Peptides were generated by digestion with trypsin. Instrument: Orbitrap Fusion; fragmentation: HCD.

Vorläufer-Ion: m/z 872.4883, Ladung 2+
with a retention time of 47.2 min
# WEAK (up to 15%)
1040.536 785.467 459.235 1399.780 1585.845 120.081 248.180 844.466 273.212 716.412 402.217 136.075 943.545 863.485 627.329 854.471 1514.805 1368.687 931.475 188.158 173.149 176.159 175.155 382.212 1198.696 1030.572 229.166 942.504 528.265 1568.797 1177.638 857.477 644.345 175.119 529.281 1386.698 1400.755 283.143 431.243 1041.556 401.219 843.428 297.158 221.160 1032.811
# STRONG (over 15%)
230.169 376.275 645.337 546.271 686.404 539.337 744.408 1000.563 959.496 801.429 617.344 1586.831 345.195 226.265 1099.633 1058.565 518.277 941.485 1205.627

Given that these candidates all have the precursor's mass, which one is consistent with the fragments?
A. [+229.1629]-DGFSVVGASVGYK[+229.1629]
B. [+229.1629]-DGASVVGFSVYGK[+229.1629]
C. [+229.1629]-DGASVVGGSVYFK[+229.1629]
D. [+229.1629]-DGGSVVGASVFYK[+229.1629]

Chosen: D ([+229.1629]-DGGSVVGASVFYK[+229.1629]). Matches (b and y ions) = 7 for A, 5 for B, 9 for C and 20 for D.

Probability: 0.99
Interpreted peaks: 120.08 -> imm(F) | 136.08 -> imm(Y) | 230.17 -> intact tag | 345.20 -> b1 | 376.28 -> y1 | 402.22 -> b2 | 431.24 -> a3 | 459.24 -> b3 | 518.28 -> a4 | 528.27 -> b4-H2O | 539.34 -> y2 | 546.27 -> b4 | 617.34 -> a5 | 627.33 -> b5-H2O | 645.34 -> b5 | 686.40 -> y3 | 716.41 -> a6 | 744.41 -> b6 | 785.47 -> y4 | 801.43 -> b7 | 863.49 -> p-H2O^2+ | 941.49 -> b9-H2O | 943.55 -> y6 | 959.50 -> b9 | 1000.56 -> y7 | 1030.57 -> a10 | 1058.57 -> b10 | 1099.63 -> y8 | 1177.64 -> a11 | 1198.70 -> y9 | 1205.63 -> b11 | 1368.69 -> b12 | 1399.78 -> y12